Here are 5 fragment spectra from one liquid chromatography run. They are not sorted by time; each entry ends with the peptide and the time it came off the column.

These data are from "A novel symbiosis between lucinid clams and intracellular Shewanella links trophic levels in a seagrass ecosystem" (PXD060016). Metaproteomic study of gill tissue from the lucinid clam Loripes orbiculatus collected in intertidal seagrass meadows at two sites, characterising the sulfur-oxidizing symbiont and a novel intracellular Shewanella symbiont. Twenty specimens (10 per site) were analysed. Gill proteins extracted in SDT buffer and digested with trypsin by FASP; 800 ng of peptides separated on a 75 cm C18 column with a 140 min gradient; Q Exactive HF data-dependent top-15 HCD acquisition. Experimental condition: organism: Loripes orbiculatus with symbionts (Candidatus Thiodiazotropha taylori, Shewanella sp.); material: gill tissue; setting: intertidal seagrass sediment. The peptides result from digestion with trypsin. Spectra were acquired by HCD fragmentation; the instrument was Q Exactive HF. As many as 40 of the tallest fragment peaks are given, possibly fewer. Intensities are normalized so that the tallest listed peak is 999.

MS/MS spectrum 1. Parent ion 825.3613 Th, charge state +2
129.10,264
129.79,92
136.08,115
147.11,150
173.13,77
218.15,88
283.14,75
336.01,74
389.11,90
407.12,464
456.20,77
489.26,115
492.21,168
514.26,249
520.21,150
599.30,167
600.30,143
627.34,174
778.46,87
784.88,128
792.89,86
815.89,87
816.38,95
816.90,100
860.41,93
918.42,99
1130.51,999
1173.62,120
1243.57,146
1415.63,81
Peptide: M(+15.99)SGDLPDNWEAEAAK (confidence 99%)
Annotated peaks: y1-H2O+ = 129.10; y1+ = 147.11; y2+ = 218.15; b4-H2O+ = 389.11; b4+ = 407.12; b5-CH4SO+ = 456.20; y5+ = 489.26; a5+ = 492.21; b5+ = 520.21; y6-H2O+ = 600.30; y8+ = 918.42; y10+ = 1130.51; y11+ = 1243.57; y13+ = 1415.63
Eluted at 71.4 min

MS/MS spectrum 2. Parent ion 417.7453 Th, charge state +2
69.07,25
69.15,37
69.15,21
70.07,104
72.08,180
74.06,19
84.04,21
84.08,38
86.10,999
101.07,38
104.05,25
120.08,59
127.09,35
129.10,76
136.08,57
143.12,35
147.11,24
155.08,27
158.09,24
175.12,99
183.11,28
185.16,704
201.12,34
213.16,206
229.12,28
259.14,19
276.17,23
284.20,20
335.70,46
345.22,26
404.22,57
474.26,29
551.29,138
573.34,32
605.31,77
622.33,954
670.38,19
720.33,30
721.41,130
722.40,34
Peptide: IVAFQTR (confidence 99%)
Annotated peaks: imm(V) = 72.08; imm(T) = 74.06; imm(Q-NH3) = 84.04; imm(L/I) = 86.10; imm(Q) = 101.07; imm(F) = 120.08; y1-NH3+ = 158.09; y1+ = 175.12; a2+ = 185.16; b2+ = 213.16; y2-NH3+ = 259.14; y2+ = 276.17; b3+ = 284.20; y3+ = 404.22; y4+ = 551.29; y5-NH3+ = 605.31; y5+ = 622.33; y6+ = 721.41
Eluted at 54.2 min

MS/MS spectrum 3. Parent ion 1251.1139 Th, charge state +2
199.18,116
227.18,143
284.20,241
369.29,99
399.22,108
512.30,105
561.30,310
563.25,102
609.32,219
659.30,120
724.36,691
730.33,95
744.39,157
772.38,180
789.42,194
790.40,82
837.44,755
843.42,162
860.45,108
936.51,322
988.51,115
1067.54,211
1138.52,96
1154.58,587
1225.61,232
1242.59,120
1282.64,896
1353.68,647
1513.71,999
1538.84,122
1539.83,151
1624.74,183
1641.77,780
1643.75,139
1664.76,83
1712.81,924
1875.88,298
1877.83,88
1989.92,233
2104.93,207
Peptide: LLGLDNYAQC(+57.02)AGASMVIYRGETV (confidence 99%)
Annotated peaks: a2+ = 199.18; b2+ = 227.18; b3+ = 284.20; int. LGLD = 399.22; b5+ = 512.30; y5+ = 561.30; b6-NH3+ = 609.32; y6+ = 724.36; b7-NH3+ = 772.38; b7+ = 789.42; y7+ = 837.44; b8-NH3+ = 843.42; b8+ = 860.45; y8+ = 936.51; b9+ = 988.51; y9+ = 1067.54; y10+ = 1154.58; y11+ = 1225.61; p-NH3++ = 1242.59; y12+ = 1282.64; y13+ = 1353.68; y14+ = 1513.71; y15-NH3+ = 1624.74; y15+ = 1641.77; b16+ = 1664.76; y16+ = 1712.81; y17+ = 1875.88; y18+ = 1989.92; y19+ = 2104.93
Eluted at 115.6 min

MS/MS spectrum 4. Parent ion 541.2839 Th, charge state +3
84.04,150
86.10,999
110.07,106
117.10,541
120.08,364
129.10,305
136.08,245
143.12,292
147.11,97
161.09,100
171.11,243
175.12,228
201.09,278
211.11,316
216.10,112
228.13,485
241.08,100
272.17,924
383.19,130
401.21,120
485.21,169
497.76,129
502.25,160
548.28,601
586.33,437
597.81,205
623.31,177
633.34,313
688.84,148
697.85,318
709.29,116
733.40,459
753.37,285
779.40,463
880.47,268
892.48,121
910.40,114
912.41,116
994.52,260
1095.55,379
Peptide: VQEAVTNFFGKEPR (confidence 99%)
Annotated peaks: imm(E-H2O) = 84.04; imm(F) = 120.08; int. AV-CO = 143.12; int. AV = 171.11; y1+ = 175.12; int. EA = 201.09; b2-NH3+ = 211.11; int. TN = 216.10; b2+ = 228.13; y2+ = 272.17; y3+ = 401.21; y8++ = 497.76; y9++ = 548.28; y5+ = 586.33; y10++ = 597.81; y11++ = 633.34; y12-H2O++ = 688.84; y12++ = 697.85; y6+ = 733.40; y13-NH3++ = 753.37; y7+ = 880.47; y8+ = 994.52; y9+ = 1095.55
Eluted at 68.3 min

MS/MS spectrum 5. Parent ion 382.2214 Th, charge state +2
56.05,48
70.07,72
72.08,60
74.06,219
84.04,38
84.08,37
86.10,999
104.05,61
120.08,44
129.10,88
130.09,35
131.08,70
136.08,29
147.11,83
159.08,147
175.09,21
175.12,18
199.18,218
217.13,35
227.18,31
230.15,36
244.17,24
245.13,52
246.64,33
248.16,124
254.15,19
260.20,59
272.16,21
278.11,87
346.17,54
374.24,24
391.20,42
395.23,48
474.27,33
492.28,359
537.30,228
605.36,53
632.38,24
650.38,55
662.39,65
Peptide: TGLPFTK (confidence 99%)
Annotated peaks: imm(P) = 70.07; a1+ = 74.06; imm(K-NH3) = 84.08; imm(L/I) = 86.10; imm(F) = 120.08; y1-H2O+ = 129.10; y1-NH3+ = 130.09; a2+ = 131.08; y1+ = 147.11; b2+ = 159.08; int. PF-CO = 217.13; y2-H2O+ = 230.15; a3+ = 244.17; int. PF = 245.13; y4++ = 246.64; y2+ = 248.16; b3-H2O+ = 254.15; b3+ = 272.16; int. PFT = 346.17; y3+ = 395.23; y4-H2O+ = 474.27; y4+ = 492.28; y5+ = 605.36; y6+ = 662.39
Eluted at 62.1 min